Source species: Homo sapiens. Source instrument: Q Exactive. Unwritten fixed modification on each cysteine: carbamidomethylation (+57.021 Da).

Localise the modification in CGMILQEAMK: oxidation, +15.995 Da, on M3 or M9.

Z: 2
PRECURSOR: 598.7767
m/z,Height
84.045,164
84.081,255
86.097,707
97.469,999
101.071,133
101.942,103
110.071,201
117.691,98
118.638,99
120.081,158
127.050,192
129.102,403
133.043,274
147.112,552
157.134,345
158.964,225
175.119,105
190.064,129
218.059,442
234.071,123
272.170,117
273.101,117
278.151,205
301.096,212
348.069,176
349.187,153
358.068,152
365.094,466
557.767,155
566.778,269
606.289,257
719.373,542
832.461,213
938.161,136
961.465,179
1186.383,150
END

Assigned site M3: CGM(ox)ILQEAMK. The modification must be on M3, not on M9, to fit b3 at 365.094, y5 at 606.289 and y6 at 719.373.

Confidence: 0.99
What each peak is: 84.05 = imm(E-H2O), 84.08 = imm(K-NH3), 86.10 = imm(L/I), 101.07 = imm(Q), 129.10 = y1-H2O, 133.04 = a1, 147.11 = y1, 190.06 = a2, 218.06 = b2, 278.15 = y2, 301.10 = b3-CH4SO, 349.19 = y3, 365.09 = b3, 566.78 = p-CH4SO 2+, 606.29 = y5, 719.37 = y6, 832.46 = y7, 961.47 = y8-H2O